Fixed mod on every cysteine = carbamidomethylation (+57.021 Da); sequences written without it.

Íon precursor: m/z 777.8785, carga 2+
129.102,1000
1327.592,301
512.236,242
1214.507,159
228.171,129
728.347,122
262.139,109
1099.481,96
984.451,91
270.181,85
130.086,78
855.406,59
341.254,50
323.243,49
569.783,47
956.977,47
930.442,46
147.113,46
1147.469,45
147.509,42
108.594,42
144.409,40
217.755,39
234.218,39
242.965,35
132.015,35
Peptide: VKLDDETEISYDK - 99%
PTMs: none; Theoretical neutral mass: 1553.7461 Da; Mass error: -2.3 ppm; Explained intensity: 84%; Bonds covered: 10 of 12; Source protein: Apoptosis-inducing factor 1, mitochondrial (AIFM1, A0A671W916); Protein's organism: Sparus aurata; Order taken from the database: T7-E8, S10-Y11
Ions assigned: {"y1-H2O": 129.102, "y1-NH3": 130.086, "y1": 147.113, "b2": 228.171, "y2": 262.139, "b3-H2O": 323.243, "b3": 341.254, "y4": 512.236, "y12++": 728.347, "y7": 855.406, "b8": 930.442, "y8": 984.451, "y9": 1099.481, "y10": 1214.507, "y11": 1327.592}

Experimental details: Organism: Sparus aurata. Sample details: material: liver; trial: overcrowding; time: 54 days. Proteins were cut into peptides with trypsin. Acquisition was done on Q Exactive.